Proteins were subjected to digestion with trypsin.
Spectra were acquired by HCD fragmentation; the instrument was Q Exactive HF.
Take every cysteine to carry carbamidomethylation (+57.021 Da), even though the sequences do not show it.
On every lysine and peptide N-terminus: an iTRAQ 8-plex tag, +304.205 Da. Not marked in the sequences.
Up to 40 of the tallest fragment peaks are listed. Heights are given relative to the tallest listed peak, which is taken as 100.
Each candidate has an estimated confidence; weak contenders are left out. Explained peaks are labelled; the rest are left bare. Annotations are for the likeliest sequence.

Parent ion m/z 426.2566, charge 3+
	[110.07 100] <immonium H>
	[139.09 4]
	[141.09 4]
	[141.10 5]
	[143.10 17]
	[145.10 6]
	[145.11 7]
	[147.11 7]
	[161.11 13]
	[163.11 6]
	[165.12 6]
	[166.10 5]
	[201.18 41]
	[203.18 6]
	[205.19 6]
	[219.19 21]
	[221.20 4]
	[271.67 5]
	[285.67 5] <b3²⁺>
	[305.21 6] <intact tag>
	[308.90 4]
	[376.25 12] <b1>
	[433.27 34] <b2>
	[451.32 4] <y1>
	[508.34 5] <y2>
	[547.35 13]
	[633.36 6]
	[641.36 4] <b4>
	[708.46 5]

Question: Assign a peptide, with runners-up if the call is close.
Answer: AGHAQGK
Estimated probability: 0.99
Could also be: n/a

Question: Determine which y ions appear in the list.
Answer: y1 and y2.